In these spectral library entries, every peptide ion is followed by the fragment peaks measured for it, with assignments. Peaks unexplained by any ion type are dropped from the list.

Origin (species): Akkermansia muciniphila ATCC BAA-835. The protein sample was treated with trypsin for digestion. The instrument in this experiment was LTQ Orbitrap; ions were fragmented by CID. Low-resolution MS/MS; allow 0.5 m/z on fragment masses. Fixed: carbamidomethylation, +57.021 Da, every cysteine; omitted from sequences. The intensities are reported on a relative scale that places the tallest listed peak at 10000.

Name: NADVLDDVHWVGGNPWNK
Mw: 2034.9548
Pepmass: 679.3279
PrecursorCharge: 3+
m/z	Rel. Int.	assignment
400.2	1047	b4
597.9	545	y10 2+
661.4	2214	b12 2+
762.8	1527	y13 2+
819.0	2954	y14 2+
868.7	2410	y15 2+
926.1	10000	y16 2+
945.7	2030	b17 2+
END
Conf.: very high, 99%

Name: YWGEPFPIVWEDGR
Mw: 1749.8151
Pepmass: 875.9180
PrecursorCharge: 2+
m/z	Rel. Int.	assignment
322.1	309	a2
350.0	1617	b2
407.2	487	b3
508.1	285	a4
536.0	2250	b4
608.1	577	y10 2+
662.3	1906	y5
701.3	549	y12 2+
761.5	1143	y6
780.1	1370	b6
794.4	530	y13 2+
857.4	938	y7-NH3
866.7	1219	prec-H2O 2+
971.5	1858	y8
990.2	1207	b8
1089.4	2479	b9
1215.5	10000	y10
1401.5	2783	y12
1404.4	696	b11
1519.4	992	b12
END
Conf.: very high, 99%

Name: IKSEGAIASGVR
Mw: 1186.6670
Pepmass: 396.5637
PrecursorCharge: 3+
m/z	Rel. Int.	assignment
245.0	1697	y5 2+
274.2	708	y2
292.7	2039	y6-H2O 2+
301.6	1211	y6 2+
331.2	4946	y3
350.1	6548	b7 2+
385.7	7202	b8 2+
418.3	7236	y4
457.8	1027	b10 2+
489.4	6431	y5
538.0	390	y11 2+
586.3	10000	b6
699.3	4612	b7
770.3	808	b8
END
Conf.: very high, 99%